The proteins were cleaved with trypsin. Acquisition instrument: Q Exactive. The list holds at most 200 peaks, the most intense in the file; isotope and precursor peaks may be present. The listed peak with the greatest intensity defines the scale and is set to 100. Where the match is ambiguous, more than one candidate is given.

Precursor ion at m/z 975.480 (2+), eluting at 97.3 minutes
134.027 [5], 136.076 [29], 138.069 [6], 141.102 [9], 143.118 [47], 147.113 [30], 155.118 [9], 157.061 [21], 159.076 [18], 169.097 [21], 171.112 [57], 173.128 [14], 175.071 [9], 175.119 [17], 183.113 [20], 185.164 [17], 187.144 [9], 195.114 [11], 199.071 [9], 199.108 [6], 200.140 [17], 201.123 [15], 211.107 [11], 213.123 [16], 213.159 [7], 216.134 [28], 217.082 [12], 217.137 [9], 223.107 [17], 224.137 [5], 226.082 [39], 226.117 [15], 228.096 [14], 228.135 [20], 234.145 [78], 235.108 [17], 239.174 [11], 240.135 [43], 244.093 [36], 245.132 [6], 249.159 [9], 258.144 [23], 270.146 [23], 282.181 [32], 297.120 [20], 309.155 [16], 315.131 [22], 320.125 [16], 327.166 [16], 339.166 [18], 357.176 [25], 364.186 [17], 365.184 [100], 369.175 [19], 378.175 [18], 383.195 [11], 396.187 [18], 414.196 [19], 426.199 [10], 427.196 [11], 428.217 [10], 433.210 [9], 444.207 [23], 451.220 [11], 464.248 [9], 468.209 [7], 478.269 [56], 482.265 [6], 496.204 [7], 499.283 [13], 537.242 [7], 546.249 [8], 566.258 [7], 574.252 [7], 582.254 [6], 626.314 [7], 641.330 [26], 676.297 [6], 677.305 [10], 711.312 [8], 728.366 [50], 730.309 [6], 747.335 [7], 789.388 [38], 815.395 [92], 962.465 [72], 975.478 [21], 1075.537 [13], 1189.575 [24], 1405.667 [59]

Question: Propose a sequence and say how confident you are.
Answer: {"VASSSISENLFSSYLMSK": "confident"}

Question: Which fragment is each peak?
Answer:
mz,ion
136.076,imm(Y)
143.118,a(2)
147.113,y(1)
157.061,int(SS-H2O)
159.076,int(AS)
171.112,b(2)
173.128,int(SI-CO)
175.071,int(SS)
183.113,int(SI-H2O)
199.071,int(SE-H2O)
200.140,int(NL-CO)
201.123,int(SI)
216.134,y(2)-H2O
217.082,int(SE)
217.137,int(LM-CO)
226.082,int(EN-H2O)
228.135,int(NL)
234.145,y(2)
235.108,int(FS)
240.135,b(3)-H2O
244.093,int(EN)
245.132,int(LM)
258.144,b(3)
327.166,b(4)-H2O
339.166,int(ENL-H2O)
357.176,int(ENL)
364.186,int(SYL)
365.184,y(3)
414.196,b(5)-H2O
444.207,int(ISEN)
451.220,int(SSYL)
478.269,y(4)
641.330,y(5)
728.366,y(6)
815.395,y(7)
962.465,y(8)
975.478,precursor++
1075.537,y(9)
1405.667,y(12)

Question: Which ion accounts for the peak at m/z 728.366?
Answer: The ion at m/z 728.366 is y(6), corresponding to the last 6 residues (SYLMSK), charge 1+.

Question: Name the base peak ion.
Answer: The peak at m/z 365.184 is the ion y(3), which here means the last 3 residues (MSK), charge 1+.

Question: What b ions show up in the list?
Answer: b2 and b3.

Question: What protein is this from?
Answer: Isoprenyl transferase (uppS, A0A0B6AJM0), residues 181 to 198.